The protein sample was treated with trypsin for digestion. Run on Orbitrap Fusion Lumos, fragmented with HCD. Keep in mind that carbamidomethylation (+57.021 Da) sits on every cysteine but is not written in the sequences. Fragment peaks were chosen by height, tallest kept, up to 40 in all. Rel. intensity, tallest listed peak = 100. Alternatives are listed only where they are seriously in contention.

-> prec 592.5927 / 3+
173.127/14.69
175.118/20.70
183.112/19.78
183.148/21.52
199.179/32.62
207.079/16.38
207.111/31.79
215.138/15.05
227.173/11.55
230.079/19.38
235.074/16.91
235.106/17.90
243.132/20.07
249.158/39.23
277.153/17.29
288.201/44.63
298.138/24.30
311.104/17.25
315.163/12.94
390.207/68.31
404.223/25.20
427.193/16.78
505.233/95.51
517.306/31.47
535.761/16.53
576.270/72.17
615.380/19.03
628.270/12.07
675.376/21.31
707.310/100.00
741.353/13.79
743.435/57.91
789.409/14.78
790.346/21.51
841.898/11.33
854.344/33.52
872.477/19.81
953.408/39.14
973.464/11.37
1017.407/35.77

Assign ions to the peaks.
y1: 175.118
a2: 183.112
internal-SF-CO: 207.111
internal-SF: 235.106
internal-IY-CO: 249.158
internal-IY: 277.153
b3: 298.138
internal-YM[Oxidation]: 311.104
internal-NSI: 315.163
y4: 390.207
b4-H2O: 427.193
y5: 505.233
y6: 576.270
b6-H2O: 628.270
y7: 707.310
b7-H2O: 741.353
y8-CH4SO: 790.346
y8: 854.344
y9-CH4SO: 953.408
y9: 1017.407

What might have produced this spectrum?
1. [Gln->pyro-Glu]-QVSFNSIYM[Oxidation]MADSGAR - 0.98